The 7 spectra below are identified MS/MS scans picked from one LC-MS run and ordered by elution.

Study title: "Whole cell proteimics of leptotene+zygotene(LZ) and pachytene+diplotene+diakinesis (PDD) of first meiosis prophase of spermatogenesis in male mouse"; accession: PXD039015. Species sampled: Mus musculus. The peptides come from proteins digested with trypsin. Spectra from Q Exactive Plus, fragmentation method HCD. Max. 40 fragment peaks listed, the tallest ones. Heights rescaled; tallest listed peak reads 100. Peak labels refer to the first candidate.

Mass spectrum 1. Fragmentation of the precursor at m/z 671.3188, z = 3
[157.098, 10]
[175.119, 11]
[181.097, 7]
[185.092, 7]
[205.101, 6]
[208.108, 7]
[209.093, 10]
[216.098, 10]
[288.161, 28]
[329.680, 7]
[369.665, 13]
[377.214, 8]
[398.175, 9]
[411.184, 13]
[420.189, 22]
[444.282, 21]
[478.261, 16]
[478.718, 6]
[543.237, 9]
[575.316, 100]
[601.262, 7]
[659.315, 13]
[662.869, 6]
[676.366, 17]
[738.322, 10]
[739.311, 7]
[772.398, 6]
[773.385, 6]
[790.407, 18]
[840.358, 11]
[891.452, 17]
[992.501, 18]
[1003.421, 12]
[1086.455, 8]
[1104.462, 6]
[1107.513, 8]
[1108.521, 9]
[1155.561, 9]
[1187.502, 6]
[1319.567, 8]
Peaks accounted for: 175.119 y1 | 377.214 y3 | 478.261 y4 | 575.316 y5 | 288.161 y5^2+ | 676.366 y6 | 790.407 y7 | 891.452 y8 | 992.501 y9 | 1155.561 y10 | 329.680 y6-H2O^2+ | 772.398 y7-H2O | 773.385 y7-NH3 | 208.108 b2-H2O | 209.093 b2-NH3 | 601.262 b5-H2O | 738.322 b6-H2O | 739.311 b6-NH3 | 369.665 b6-H2O^2+ | 840.358 b7-NH3 | 420.189 b7-H2O^2+ | 1003.421 b8-NH3 | 1104.462 b9-NH3 | 1319.567 b11-NH3 | 216.098 int. TN
Ranking:
* QPETYHTYTTNTPTTTR (prob. 99%)
Formula: C86H130N24O32
Calculated monoisotopic mass: 2010.9283 Da
Cleavages seen: 9 of 16
Organism: Mus musculus
Neutral mass: 2010.935 Da
Order not fixed by the main ion series: Q1-T7

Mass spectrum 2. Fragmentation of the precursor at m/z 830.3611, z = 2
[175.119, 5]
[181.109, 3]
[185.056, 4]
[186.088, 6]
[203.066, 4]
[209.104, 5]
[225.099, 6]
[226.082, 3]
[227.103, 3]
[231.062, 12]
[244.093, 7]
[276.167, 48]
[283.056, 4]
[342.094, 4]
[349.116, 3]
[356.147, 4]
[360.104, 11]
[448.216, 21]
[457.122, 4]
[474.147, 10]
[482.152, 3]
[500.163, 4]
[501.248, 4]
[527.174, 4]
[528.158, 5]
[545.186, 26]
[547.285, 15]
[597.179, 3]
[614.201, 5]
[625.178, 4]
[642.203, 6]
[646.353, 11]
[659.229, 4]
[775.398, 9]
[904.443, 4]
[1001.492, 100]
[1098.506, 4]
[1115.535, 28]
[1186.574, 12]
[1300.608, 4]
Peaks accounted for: 175.119 y1 | 276.167 y2 | 448.216 y4 | 547.285 y5 | 646.353 y6 | 775.398 y7 | 904.443 y8 | 1001.492 y9 | 501.248 y9^2+ | 1115.535 y10 | 1186.574 y11 | 1300.608 y12 | 231.062 b2 | 360.104 b3 | 474.147 b4 | 545.186 b5 | 659.229 b6 | 1098.506 y10-NH3 | 342.094 b3-H2O | 457.122 b4-NH3 | 527.174 b5-H2O | 528.158 b5-NH3 | 642.203 b6-NH3 | 203.066 a2 | 186.088 int. NA | 226.082 int. EN-H2O | 227.103 int. PE | 244.093 int. EN | 356.147 int. PEE
Ranking:
* DDENANPEEVVGDTR (prob. 99%)
Formula: C65H102N20O31
Calculated monoisotopic mass: 1658.7020 Da
Cleavages seen: 12 of 14
Neutral mass: 1658.708 Da
Order not fixed by the main ion series: G12-D13

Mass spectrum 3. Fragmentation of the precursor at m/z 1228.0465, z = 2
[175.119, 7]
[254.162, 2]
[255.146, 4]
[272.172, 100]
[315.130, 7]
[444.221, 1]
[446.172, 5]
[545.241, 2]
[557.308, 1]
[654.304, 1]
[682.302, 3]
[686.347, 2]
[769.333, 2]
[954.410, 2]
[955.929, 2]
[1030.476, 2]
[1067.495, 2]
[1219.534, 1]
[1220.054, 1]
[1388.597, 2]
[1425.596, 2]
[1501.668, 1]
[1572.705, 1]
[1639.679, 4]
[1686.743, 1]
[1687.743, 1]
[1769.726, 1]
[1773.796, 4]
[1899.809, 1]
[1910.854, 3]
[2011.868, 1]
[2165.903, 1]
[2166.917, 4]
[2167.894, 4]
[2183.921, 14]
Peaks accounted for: 175.119 y1 | 272.172 y2 | 444.221 y4 | 557.308 y5 | 686.347 y6 | 1030.476 y9 | 1388.597 y12 | 1501.668 y13 | 1572.705 y14 | 1686.743 y15 | 1773.796 y16 | 1910.854 y17 | 955.929 y17^2+ | 315.130 b3 | 446.172 b4 | 545.241 b5 | 682.302 b6 | 769.333 b7 | 954.410 b9 | 1067.495 b10 | 1425.596 b13 | 1769.726 b16 | 2011.868 b18 | 2183.921 b20 | 254.162 y2-H2O | 255.146 y2-NH3 | 2165.903 b20-H2O | 654.304 a6 | 1219.534 prec-NH3^2+ | 1687.743 y15 iso1
Ranking:
* DAQMVHSNALNEDTQDELGDPR (prob. 99%)
Formula: C98H155N31O41S
Calculated monoisotopic mass: 2454.0717 Da
Cleavages seen: 14 of 21
Organism: Mus musculus
Neutral mass: 2454.078 Da
Order not fixed by the main ion series: D1-Q3, N11-D13, T14-D16, G19-D20

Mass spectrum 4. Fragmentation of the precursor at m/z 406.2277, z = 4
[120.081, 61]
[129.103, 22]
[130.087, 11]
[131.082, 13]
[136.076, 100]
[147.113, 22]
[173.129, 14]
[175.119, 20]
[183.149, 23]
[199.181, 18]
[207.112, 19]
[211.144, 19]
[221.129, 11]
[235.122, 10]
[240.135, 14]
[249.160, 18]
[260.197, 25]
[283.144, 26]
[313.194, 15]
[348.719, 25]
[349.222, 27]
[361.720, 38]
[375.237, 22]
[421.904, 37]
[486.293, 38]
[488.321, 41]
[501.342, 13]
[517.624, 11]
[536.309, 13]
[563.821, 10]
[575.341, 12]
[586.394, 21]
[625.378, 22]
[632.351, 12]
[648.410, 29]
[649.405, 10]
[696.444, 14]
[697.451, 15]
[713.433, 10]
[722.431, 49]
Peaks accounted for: 175.119 y1 | 375.237 y3 | 488.321 y4 | 625.378 y5 | 313.194 y5^2+ | 722.431 y6 | 361.720 y6^2+ | 563.821 y10^2+ | 632.351 y11^2+ | 421.904 y11^3+ | 517.624 y14^3+ | 131.082 a2 | 120.081 F immonium
Ranking:
* ASSLHGSLFPHLSLR (prob. 99%)
Formula: C73H116N22O20
Calculated monoisotopic mass: 1620.8736 Da
Cleavages seen: 8 of 14
Organism: Mus musculus
Neutral mass: 1620.882 Da
Order not fixed by the main ion series: S2-L4, G6-F9, S13-L14

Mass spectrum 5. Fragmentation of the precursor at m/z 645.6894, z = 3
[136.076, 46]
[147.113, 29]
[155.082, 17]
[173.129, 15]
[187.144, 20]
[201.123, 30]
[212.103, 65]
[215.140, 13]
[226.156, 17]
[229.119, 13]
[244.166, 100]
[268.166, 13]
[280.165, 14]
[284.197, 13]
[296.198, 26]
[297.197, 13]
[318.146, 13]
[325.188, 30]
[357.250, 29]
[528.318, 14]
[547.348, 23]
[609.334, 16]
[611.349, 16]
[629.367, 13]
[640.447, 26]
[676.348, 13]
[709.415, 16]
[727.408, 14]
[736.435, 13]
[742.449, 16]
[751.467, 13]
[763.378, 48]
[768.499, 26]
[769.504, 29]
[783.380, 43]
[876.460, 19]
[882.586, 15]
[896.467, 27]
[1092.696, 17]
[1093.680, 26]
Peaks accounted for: 147.113 y1 | 676.348 y6 | 763.378 y7 | 876.460 y8 | 629.367 b6 | 742.449 b7 | 611.349 b6-H2O | 268.166 int. PGI | 284.197 int. GII | 318.146 int. PGY | 528.318 int. PGIIF | 136.076 Y immonium
Ranking:
* TPGIIFIPGYLSNMNGIK (prob. 90%)
Formula: C90H143N21O24S
Calculated monoisotopic mass: 1934.0336 Da
Cleavages seen: 6 of 17
Organism: Mus musculus
Neutral mass: 1934.046 Da
Order not fixed by the main ion series: T1-F6, P8-Y10, N13-I17

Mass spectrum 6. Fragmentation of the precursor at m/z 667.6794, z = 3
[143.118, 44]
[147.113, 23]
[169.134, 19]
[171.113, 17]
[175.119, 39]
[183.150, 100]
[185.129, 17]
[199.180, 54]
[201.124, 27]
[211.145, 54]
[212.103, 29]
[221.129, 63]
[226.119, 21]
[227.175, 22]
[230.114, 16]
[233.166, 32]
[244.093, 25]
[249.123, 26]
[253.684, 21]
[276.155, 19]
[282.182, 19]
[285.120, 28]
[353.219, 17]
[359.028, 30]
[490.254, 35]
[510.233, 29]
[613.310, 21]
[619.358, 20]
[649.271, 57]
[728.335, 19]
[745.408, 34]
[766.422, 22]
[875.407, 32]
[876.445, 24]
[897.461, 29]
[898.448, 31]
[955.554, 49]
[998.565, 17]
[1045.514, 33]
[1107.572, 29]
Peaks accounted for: 175.119 y1 | 613.310 y4 | 728.335 y5 | 875.407 y6 | 1045.514 y8 | 201.124 b2
Ranking:
* LSDLQSVNVGLFDQYFR (prob. 90%)
Formula: C91H137N23O28
Calculated monoisotopic mass: 2000.0003 Da
Cleavages seen: 6 of 16
Organism: Mus musculus
Neutral mass: 2000.016 Da
Order not fixed by the main ion series: L1-S2, D3-V9, G10-L11, Q14-F16

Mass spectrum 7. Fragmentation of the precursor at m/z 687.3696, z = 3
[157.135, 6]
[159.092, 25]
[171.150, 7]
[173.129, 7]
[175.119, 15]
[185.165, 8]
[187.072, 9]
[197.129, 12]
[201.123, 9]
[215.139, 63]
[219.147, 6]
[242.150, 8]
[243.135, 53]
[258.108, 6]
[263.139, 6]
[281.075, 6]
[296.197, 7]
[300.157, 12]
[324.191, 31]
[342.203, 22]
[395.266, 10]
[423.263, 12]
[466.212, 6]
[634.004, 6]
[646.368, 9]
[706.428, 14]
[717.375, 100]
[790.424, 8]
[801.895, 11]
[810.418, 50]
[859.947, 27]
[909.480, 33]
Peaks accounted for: 175.119 y1 | 706.428 y6 | 717.375 y12^2+ | 810.418 y13^2+ | 859.947 y14^2+ | 909.480 y15^2+ | 243.135 b2 | 342.203 b3 | 801.895 y13-NH3^2+ | 324.191 b3-H2O | 423.263 b4-H2O | 215.139 a2 | 159.092 W immonium
Ranking:
* EIVVWPMMRPDIFTGLR (prob. 90%)
Formula: C95H150N24O23S2
Calculated monoisotopic mass: 2059.0747 Da
Cleavages seen: 6 of 16
Organism: Mus musculus
Neutral mass: 2059.087 Da
Order not fixed by the main ion series: E1-I2, P6-D11, I12-L16